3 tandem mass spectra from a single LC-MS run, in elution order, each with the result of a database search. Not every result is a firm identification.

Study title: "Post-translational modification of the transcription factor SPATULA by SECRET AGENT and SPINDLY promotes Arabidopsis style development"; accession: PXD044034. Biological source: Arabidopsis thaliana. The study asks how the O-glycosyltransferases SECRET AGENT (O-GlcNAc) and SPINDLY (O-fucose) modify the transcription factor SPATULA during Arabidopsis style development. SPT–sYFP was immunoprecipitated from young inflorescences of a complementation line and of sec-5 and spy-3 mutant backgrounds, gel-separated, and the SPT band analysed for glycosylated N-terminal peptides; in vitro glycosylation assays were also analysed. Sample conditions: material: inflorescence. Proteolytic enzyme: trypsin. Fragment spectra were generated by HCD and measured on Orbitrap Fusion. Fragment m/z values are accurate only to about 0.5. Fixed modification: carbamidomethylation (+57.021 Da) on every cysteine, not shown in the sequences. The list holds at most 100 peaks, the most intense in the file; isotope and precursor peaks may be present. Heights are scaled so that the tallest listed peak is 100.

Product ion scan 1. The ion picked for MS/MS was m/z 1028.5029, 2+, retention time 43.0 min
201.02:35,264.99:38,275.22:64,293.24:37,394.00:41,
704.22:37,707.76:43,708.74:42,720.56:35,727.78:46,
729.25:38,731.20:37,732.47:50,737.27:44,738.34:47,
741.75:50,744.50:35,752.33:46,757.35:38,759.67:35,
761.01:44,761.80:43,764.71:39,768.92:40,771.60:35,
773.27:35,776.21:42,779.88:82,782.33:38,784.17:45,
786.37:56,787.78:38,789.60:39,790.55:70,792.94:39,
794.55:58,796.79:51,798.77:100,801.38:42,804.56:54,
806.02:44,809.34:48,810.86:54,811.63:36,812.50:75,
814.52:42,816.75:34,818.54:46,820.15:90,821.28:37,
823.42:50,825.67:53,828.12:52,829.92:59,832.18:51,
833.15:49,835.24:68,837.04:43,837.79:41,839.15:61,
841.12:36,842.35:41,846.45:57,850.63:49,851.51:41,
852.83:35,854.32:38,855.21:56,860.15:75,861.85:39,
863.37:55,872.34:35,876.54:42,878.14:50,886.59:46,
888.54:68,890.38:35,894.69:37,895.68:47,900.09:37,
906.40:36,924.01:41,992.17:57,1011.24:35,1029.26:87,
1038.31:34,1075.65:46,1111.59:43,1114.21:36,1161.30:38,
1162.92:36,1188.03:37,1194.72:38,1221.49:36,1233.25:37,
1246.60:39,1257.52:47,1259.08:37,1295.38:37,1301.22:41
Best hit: YENGKYDIKDVGVDNAGAK (95%)
Peak assignments: y3 (275.22), b9 (1111.59), a2 (264.99), y8 (731.20), b2 (293.24)

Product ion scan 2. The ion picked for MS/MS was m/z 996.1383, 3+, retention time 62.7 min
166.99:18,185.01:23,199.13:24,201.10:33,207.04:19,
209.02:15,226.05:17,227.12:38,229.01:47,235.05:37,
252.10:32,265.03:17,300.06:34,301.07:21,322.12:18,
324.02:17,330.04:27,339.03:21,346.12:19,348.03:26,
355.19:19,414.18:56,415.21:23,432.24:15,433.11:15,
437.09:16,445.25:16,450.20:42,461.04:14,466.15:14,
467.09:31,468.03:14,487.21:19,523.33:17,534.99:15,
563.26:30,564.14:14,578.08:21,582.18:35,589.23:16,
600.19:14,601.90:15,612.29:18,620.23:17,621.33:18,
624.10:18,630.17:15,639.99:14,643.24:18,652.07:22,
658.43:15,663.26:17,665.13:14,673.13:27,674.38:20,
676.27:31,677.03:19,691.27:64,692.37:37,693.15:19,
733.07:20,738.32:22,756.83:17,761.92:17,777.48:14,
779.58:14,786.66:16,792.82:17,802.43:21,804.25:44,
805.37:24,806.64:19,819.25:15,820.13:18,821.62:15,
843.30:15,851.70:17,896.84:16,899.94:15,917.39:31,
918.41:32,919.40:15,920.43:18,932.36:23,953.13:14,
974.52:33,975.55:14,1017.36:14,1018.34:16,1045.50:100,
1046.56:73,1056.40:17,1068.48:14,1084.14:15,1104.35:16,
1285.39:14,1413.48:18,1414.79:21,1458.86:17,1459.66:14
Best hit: ILQPHSQIGAPMANPSYLCYYHNSQP (99%)
Peak assignments: b10 (1045.50), b10 iso1 (1046.56), b7 (804.25), b2 (227.12), y5 (582.18), b9 (974.52), b8 (917.39), b6 (676.27), a2 (199.13), b7 iso1 (805.37), b3 (355.19), y11-H2O (1413.48), b10++ (523.33), y2-H2O (226.05), y4 (445.25), b5 (589.23), b9 iso1 (975.55), y8 (1068.48)

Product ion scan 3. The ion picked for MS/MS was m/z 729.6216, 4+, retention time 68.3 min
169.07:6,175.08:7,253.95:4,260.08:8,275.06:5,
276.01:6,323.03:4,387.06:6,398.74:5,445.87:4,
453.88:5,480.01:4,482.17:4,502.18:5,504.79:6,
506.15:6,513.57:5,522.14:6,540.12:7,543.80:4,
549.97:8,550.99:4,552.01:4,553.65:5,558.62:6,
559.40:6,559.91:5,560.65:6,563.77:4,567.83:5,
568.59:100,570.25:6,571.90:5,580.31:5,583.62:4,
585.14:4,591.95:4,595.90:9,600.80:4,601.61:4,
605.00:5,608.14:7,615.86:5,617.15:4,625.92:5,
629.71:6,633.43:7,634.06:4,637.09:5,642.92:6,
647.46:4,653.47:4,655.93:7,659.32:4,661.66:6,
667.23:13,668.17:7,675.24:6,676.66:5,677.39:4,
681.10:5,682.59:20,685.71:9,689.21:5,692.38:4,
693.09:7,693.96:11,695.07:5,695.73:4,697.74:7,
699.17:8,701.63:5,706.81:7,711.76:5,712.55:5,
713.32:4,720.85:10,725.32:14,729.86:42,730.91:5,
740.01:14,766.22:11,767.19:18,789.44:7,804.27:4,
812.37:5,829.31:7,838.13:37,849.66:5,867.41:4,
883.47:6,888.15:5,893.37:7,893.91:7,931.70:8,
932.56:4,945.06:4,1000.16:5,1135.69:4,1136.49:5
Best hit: EMQYM[Oxidation]IAVMQPVDIDPATVPKPNRR (55%); else EM[Oxidation]QYMIAVMQPVDIDPATVPKPNRR (35%)
Positional isomers that this scan does not fully resolve.
Peak assignments for the leading candidate: y10++ (568.59), y15++ (838.13), y12++ (682.59), y6 (767.19), parent-H2O++++ (725.32), y13++ or y20+++ (740.01), y16-H2O+++ (595.90), b5 (699.17), y1 (175.08), b7 (883.47), b6 (812.37), y10 (1135.69)